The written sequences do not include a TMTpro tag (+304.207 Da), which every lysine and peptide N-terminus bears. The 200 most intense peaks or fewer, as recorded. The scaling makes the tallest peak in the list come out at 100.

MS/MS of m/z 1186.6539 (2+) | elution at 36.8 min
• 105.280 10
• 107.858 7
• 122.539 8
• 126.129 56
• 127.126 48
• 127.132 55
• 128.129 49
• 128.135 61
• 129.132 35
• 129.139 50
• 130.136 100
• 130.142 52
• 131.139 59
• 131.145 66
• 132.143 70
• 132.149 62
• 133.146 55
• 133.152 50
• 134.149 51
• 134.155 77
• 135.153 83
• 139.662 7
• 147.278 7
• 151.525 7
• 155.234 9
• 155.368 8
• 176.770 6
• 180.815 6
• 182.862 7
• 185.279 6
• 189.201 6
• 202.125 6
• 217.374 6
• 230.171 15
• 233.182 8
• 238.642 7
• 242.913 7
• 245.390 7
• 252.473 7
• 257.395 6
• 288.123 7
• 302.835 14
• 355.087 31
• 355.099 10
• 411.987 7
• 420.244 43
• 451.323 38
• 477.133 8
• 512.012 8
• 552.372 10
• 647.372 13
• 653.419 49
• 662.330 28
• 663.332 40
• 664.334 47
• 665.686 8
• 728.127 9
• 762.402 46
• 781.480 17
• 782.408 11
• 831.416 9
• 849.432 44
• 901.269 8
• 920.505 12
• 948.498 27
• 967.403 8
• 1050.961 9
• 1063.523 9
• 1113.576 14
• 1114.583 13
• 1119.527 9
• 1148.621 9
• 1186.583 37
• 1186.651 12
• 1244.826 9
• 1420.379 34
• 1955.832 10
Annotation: y1 +K at 451.32, y2 +T at 552.37, y3 +T at 653.42, y4 +Q at 781.48, b1 +D at 420.24, b3 +VQ at 647.37, b4 +D at 762.40, b5 +S at 849.43, b6 +V at 948.50, b8 +TV at 1148.62, b5-H2O at 831.42, a6 at 920.51, prec^2 at 1186.65, tag reporter at 126.13, tag reporter at 127.13, tag reporter at 127.13, tag reporter at 128.13, tag reporter at 128.14, tag reporter at 129.13, tag reporter at 129.14, tag reporter at 130.14, tag reporter at 130.14, tag reporter at 131.14, tag reporter at 131.15, tag reporter at 132.14, tag reporter at 132.15, tag reporter at 133.15, tag reporter at 133.15, tag reporter at 134.15, tag reporter at 134.16, tag reporter at 135.15
Suggested sequence: DVQDSVTVSNEIQTTK
Confidence: 99%
Calculated monoisotopic mass: 2371.2728 Da | Precursor error: +8.6 ppm | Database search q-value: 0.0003 | Source protein: F-actin-capping protein subunit alpha (Capza1, Q3UJV2) | Position in protein: 211-226 | Observed mass: 2371.293 Da

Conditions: The sample was obtained from Mus musculus. The sample: run type: fraction series; material: white adipose tissue; fraction: basic pH reverse phase fraction 19. Digested with trypsin. Which instrument and fragmentation? Q Exactive HF and HCD.